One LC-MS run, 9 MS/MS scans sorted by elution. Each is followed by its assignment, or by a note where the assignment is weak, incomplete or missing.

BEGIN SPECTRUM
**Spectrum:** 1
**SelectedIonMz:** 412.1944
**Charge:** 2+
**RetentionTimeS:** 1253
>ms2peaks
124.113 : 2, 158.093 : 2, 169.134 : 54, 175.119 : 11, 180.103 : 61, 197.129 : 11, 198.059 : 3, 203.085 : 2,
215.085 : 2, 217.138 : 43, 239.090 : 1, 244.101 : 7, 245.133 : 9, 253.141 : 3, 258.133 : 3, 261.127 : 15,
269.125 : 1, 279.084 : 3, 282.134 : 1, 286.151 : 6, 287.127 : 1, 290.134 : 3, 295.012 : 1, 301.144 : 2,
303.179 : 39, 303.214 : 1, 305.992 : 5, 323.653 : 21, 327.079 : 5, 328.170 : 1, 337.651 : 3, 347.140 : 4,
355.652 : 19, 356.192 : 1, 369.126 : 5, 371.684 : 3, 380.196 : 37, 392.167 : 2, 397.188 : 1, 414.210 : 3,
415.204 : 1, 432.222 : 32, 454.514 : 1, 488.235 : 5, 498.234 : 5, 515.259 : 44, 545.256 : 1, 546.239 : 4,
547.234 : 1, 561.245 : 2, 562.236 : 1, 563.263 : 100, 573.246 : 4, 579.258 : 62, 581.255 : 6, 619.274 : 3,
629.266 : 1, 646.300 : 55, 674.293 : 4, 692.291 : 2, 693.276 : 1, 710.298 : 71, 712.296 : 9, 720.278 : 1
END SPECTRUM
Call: LM(ox)MEQR, probability 95%; alternatively LMM(ox)EQR, probability 5%
Formula: C32H58N10O11S2
Theoretical neutral mass: 822.3728 Da
Explained intensity: 54%
Measured neutral mass: 822.374 Da
Annotation, taking the likeliest candidate: 175.119 y1 | 303.179 y2 | 432.222 y3 | 563.263 y4 | 282.134 y4++ | 710.298 y5 | 355.652 y5++ | 261.127 b2 | 392.167 b3 | 158.093 y1-NH3 | 286.151 y2-NH3 | 414.210 y3-H2O | 545.256 y4-H2O | 546.239 y4-NH3 | 646.300 y5-CH4SO | 692.291 y5-H2O | 693.276 y5-NH3 | 323.653 y5-CH4SO++ | 347.140 y5-NH3++ | 197.129 b2-CH4SO | 328.170 b3-CH4SO | 380.196 prec-CH4SO++

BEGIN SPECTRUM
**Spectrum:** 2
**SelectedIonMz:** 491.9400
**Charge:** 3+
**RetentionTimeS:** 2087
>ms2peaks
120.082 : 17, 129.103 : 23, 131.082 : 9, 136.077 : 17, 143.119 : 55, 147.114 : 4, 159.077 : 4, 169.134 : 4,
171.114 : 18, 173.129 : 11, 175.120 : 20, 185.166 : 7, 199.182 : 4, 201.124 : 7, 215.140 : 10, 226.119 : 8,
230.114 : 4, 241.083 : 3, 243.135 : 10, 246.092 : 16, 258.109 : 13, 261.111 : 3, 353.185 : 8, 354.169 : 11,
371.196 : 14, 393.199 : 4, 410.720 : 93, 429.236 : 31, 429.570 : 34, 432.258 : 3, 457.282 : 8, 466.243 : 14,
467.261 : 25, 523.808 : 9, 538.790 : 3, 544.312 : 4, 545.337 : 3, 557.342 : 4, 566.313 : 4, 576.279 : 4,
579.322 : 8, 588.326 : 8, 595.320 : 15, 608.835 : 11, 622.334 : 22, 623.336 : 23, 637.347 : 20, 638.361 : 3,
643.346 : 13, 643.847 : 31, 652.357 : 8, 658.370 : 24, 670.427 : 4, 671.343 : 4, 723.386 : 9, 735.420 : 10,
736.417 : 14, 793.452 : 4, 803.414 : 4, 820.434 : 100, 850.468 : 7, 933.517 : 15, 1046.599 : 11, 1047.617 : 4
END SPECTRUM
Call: AVQELLPQYKER, probability 99%
Formula: C66H108N18O20
Theoretical neutral mass: 1472.7987 Da
Explained intensity: 58%
Measured neutral mass: 1472.798 Da
Annotation: 175.120 y1 | 432.258 y3 | 595.320 y4 | 723.386 y5 | 820.434 y6 | 410.720 y6++ | 933.517 y7 | 467.261 y7++ | 1046.599 y8 | 523.808 y8++ | 588.326 y9++ | 652.357 y10++ | 171.114 b2 | 353.185 y5-H2O++ | 803.414 y6-NH3 | 579.322 y9-H2O++ | 643.346 y10-H2O++ | 643.847 y10-NH3++ | 143.119 a2 | 215.140 internal EL-CO | 226.119 internal PQ | 230.114 internal QE-CO | 243.135 internal EL | 258.109 internal QE | 371.196 internal QEL | 136.077 imm. Y

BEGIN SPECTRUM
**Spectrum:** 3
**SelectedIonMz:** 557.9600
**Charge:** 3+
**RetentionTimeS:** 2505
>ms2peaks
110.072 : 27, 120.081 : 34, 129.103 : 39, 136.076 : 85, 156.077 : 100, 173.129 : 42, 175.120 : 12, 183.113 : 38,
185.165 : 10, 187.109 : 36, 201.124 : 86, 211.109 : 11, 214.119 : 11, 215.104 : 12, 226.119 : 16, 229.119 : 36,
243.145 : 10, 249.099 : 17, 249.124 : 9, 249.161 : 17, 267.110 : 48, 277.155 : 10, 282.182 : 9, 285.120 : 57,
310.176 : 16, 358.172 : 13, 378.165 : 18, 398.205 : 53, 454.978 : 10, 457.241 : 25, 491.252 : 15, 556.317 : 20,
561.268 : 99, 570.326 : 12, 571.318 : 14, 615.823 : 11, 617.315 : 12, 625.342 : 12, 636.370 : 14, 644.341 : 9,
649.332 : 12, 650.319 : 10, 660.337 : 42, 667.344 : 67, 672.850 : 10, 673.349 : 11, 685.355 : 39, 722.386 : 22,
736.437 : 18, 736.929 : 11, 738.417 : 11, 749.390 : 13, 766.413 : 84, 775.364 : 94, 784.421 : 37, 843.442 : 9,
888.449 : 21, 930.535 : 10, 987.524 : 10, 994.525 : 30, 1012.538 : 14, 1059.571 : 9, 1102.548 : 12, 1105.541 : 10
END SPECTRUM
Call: EVVNKDVLDVYIEH, probability 99%
Formula: C75H118N18O25
Theoretical neutral mass: 1670.8516 Da
Explained intensity: 74%
Measured neutral mass: 1670.858 Da
Annotation: 156.077 y1 | 285.120 y2 | 398.205 y3 | 561.268 y4 | 660.337 y5 | 775.364 y6 | 888.449 y7 | 987.524 y8 | 1102.548 y9 | 615.823 y10++ | 672.850 y11++ | 722.386 y12++ | 229.119 b2 | 570.326 b5 | 685.355 b6 | 784.421 b7 | 1012.538 b9 | 267.110 y2-H2O | 211.109 b2-H2O | 310.176 b3-H2O | 277.155 b5-NH3++ | 667.344 b6-H2O | 766.413 b7-H2O | 994.525 b9-H2O | 201.124 a2 | 187.109 internal DV-CO | 214.119 internal VN | 215.104 internal DV | 243.145 internal NK | 358.172 internal NKD | 378.165 internal DVY | 457.241 internal VNKD | 491.252 internal LDVY | 110.072 imm. H | 136.076 imm. Y | 673.349 y11++ isotope

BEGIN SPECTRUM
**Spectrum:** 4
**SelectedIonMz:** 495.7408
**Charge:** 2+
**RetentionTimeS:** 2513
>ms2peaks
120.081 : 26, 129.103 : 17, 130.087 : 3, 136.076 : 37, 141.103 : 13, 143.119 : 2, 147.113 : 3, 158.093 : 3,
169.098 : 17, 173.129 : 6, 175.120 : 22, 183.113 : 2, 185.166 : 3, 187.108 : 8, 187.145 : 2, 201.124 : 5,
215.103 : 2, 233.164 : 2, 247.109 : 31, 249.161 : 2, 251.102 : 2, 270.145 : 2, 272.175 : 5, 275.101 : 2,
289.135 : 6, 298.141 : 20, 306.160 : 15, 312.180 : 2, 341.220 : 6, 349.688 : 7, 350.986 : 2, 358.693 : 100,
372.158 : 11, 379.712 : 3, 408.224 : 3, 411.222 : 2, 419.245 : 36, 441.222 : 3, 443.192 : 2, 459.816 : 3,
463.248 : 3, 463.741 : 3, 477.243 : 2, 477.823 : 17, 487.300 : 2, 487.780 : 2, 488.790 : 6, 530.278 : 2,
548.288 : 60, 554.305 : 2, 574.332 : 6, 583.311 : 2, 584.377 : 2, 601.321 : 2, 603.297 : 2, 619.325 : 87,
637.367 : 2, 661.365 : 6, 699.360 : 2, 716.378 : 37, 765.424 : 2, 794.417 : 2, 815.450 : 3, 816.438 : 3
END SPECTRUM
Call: (pyro)-QYPAELMR, probability 99%
Formula: C44H67N11O13S
Theoretical neutral mass: 989.4641 Da
Explained intensity: 73%
Measured neutral mass: 989.467 Da
Annotation: 175.120 y1 | 306.160 y2 | 419.245 y3 | 548.288 y4 | 619.325 y5 | 716.378 y6 | 358.693 y6++ | 275.101 b2 | 372.158 b3 | 443.192 b4 | 158.093 y1-NH3 | 289.135 y2-NH3 | 530.278 y4-H2O | 349.688 y6-H2O++ | 247.109 a2 | 141.103 internal PA-CO | 169.098 internal PA | 298.141 internal PAE | 411.222 internal PAEL | 136.076 imm. Y

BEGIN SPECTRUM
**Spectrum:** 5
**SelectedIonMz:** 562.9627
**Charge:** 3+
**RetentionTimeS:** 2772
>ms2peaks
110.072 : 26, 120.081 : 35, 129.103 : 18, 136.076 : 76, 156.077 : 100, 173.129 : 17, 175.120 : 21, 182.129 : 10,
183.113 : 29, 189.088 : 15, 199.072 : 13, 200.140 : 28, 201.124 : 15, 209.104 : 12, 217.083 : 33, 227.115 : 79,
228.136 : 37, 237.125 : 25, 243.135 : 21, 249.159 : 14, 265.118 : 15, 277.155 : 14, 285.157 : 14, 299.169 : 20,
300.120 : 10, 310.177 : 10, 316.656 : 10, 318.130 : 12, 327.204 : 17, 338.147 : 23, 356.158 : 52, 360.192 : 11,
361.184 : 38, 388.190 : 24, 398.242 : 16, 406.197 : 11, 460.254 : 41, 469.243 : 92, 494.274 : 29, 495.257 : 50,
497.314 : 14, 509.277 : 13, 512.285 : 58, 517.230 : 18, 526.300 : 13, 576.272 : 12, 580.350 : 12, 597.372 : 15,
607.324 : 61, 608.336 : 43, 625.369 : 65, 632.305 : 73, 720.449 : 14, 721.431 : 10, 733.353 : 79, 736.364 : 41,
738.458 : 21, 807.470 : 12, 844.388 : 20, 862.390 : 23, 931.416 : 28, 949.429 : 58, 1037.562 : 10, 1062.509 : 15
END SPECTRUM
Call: QVVQGLLSETYLEAH, probability 99%
Formula: C75H119N19O25
Theoretical neutral mass: 1685.8625 Da
Explained intensity: 80%
Measured neutral mass: 1685.866 Da
Annotation: 156.077 y1 | 227.115 y2 | 356.158 y3 | 469.243 y4 | 632.305 y5 | 316.656 y5++ | 733.353 y6 | 862.390 y7 | 949.429 y8 | 1062.509 y9 | 228.136 b2 | 327.204 b3 | 512.285 b5 | 625.369 b6 | 738.458 b7 | 209.104 y2-H2O | 338.147 y3-H2O | 844.388 y7-H2O | 931.416 y8-H2O | 310.177 b3-NH3 | 494.274 b5-H2O | 495.257 b5-NH3 | 608.336 b6-NH3 | 720.449 b7-H2O | 721.431 b7-NH3 | 807.470 b8-H2O | 1037.562 b10-H2O | 200.140 a2 | 597.372 a6 | 173.129 internal LS-CO | 183.113 internal LS-H2O | 189.088 internal SE-CO | 199.072 internal SE-H2O | 201.124 internal LS | 217.083 internal SE | 237.125 internal TY-CO | 243.135 internal LE | 249.159 internal YL-CO | 265.118 internal TY | 277.155 internal YL | 285.157 internal VQG | 300.120 internal SET-H2O | 318.130 internal SET | 388.190 internal YLE-H2O | 398.242 internal VQGL | 406.197 internal YLE | 110.072 imm. H | 136.076 imm. Y

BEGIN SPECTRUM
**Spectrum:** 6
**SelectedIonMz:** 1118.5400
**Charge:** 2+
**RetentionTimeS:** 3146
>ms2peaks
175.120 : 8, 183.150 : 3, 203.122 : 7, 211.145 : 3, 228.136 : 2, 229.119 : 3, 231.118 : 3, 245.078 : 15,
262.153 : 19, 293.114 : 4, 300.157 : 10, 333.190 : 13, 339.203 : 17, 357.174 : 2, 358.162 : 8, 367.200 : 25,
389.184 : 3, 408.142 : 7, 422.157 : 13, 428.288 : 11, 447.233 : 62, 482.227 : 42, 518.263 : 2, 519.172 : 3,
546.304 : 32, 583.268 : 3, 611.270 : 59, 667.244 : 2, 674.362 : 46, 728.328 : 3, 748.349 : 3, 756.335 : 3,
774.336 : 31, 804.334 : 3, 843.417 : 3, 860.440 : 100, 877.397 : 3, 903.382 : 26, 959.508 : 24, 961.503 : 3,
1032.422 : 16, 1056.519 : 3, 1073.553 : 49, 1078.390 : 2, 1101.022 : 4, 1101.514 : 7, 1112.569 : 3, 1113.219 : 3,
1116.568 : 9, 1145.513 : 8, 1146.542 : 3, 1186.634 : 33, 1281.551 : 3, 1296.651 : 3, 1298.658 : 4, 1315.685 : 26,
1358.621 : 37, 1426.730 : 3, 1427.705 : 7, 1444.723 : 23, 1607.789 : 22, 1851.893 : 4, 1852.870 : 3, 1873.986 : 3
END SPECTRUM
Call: QAALDEYEELNVWQVNASR isolated at M+1, probability 75%; alternatively Q(deam)AALDEYEELNVWQVNASR, probability 15%
Measured neutral mass: 2235.065 Da (M+1 peak)
Annotation, taking the likeliest candidate: 175.120 y1 | 262.153 y2 | 333.190 y3 | 447.233 y4 | 546.304 y5 | 674.362 y6 | 860.440 y7 | 959.508 y8 | 1073.553 y9 | 1186.634 y10 | 1315.685 y11 | 1444.723 y12 | 1607.789 y13 | 843.417 y7-NH3 | 1056.519 y9-NH3 | 1298.658 y11-NH3 | 1427.705 y12-NH3 | 367.200 b4-NH3 | 482.227 b5-NH3 | 611.270 b6-NH3 | 774.336 b7-NH3 | 903.382 b8-NH3 | 1032.422 b9-NH3 | 1145.513 b10-NH3 | 1358.621 b12-NH3 | 228.136 internal LN | 229.119 internal LD | 245.078 internal DE | 293.114 internal EY | 300.157 internal ALD | 358.162 internal LDE | 408.142 internal DEY | 422.157 internal EYE

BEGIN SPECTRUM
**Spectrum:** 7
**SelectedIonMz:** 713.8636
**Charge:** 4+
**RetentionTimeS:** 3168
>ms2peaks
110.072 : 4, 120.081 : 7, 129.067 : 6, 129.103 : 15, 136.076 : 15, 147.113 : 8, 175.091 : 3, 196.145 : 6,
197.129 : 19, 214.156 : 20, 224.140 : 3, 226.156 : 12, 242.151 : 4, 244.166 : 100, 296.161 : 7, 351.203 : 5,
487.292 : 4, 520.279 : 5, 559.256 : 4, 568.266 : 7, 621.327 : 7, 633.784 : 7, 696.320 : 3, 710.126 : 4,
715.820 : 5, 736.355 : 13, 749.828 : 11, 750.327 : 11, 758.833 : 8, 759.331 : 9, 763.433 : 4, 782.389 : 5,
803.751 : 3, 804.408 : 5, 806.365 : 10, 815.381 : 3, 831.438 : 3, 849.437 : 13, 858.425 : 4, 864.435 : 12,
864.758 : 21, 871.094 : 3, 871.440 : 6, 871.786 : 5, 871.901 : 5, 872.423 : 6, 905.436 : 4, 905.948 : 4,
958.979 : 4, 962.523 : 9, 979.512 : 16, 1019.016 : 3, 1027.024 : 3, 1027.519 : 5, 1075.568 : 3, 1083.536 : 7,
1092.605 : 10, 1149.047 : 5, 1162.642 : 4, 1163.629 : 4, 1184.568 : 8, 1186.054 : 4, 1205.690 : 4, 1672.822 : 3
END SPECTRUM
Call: QIAMENIHSEMYSLLIDTYIKDPK, probability 90%
Formula: C127H202N30O40S2
Theoretical neutral mass: 2851.4136 Da
Explained intensity: 56%
Measured neutral mass: 2851.425 Da
Annotation: 147.113 y1 | 244.166 y2 | 487.292 y4 | 763.433 y6 | 979.512 y8 | 1092.605 y9 | 1205.690 y10 | 1027.024 y17++ | 803.751 y20+++ | 871.094 y22+++ | 242.151 b2 | 129.103 y1-H2O | 226.156 y2-H2O | 1075.568 y9-NH3 | 224.140 b2-H2O | 296.161 b3-NH3 | 782.389 b7-H2O | 568.266 b10-H2O++ | 633.784 b11-H2O++ | 715.820 b12-NH3++ | 758.833 b13-H2O++ | 759.331 b13-NH3++ | 815.381 b14-H2O++ | 871.901 b15-H2O++ | 872.423 b15-NH3++ | 214.156 a2 | 520.279 internal YIKD | 110.072 imm. H | 136.076 imm. Y | 1027.519 y17++ isotope

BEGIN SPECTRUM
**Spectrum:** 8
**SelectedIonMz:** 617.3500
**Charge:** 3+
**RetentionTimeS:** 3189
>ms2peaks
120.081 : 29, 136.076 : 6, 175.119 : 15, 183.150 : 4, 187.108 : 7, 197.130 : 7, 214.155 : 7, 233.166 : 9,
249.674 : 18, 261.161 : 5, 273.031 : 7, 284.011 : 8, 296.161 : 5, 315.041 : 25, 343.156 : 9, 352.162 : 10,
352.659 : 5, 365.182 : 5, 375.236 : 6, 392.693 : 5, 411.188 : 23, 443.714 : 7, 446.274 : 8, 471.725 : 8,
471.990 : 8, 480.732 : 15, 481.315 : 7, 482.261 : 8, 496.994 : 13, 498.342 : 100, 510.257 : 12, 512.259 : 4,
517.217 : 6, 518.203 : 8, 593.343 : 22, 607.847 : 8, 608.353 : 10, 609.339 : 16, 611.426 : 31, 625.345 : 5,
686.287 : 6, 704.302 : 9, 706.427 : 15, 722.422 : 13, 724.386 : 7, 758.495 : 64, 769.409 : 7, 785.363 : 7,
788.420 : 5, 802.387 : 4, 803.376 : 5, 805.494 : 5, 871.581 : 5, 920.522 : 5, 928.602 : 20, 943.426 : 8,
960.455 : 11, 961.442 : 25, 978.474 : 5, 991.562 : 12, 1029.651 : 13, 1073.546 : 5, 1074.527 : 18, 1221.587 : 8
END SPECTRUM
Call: QPGDHVSVTGIFLPILR isolated at M+1, probability 90%
Formula: C85H137N23O23
Theoretical neutral mass: 1848.0258 Da
Explained intensity: 58%
Measured neutral mass: 1849.028 Da (M+1 peak)
Annotation: 175.119 y1 | 498.342 y4 | 249.674 y4++ | 611.426 y5 | 758.495 y6 | 871.581 y7 | 928.602 y8 | 1029.651 y9 | 978.474 b10 | 481.315 y4-NH3 | 517.217 b5-H2O | 518.203 b5-NH3 | 704.302 b7-NH3 | 352.162 b7-H2O++ | 352.659 b7-NH3++ | 802.387 b8-H2O | 803.376 b8-NH3 | 960.455 b10-H2O | 961.442 b10-NH3 | 480.732 b10-H2O++ | 1073.546 b11-H2O | 1074.527 b11-NH3 | 1221.587 b12-NH3 | 187.108 internal VS | 233.166 internal IF-CO | 261.161 internal IF | 120.081 imm. F

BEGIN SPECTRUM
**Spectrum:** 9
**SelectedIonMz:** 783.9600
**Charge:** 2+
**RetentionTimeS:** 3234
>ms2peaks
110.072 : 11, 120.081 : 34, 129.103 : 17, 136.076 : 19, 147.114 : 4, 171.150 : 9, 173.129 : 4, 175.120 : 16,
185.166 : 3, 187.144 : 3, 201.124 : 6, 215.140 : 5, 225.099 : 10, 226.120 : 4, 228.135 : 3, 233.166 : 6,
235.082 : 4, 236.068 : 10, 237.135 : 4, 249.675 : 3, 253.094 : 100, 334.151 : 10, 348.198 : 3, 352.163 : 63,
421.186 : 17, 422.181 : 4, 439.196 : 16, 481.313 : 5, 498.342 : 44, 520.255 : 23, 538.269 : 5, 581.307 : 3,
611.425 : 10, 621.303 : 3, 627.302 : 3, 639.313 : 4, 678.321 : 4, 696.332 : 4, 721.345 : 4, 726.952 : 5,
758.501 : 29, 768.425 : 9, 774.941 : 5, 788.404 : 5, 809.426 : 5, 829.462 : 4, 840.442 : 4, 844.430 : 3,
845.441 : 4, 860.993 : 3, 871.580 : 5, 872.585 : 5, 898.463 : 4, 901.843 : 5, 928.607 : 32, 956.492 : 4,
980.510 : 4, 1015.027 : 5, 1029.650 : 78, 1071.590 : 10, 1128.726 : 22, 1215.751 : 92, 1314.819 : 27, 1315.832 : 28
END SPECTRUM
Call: DHVSVTGIFLPILR, probability 90%
Formula: C73H119N19O19
Theoretical neutral mass: 1565.8930 Da
Explained intensity: 81%
Measured neutral mass: 1565.905 Da
Annotation: 175.120 y1 | 498.342 y4 | 611.425 y5 | 758.501 y6 | 871.580 y7 | 928.607 y8 | 1029.650 y9 | 1128.726 y10 | 1215.751 y11 | 1314.819 y12 | 253.094 b2 | 352.163 b3 | 439.196 b4 | 538.269 b5 | 639.313 b6 | 696.332 b7 | 809.426 b8 | 956.492 b9 | 481.313 y4-NH3 | 235.082 b2-H2O | 334.151 b3-H2O | 421.186 b4-H2O | 520.255 b5-H2O | 621.303 b6-H2O | 678.321 b7-H2O | 225.099 a2 | 173.129 internal VT-CO | 201.124 internal VT | 237.135 internal HV | 110.072 imm. H | 120.081 imm. F | 872.585 y7 isotope | 1315.832 y12 isotope

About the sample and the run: The material is from Homo sapiens. Precursors were fragmented using HCD.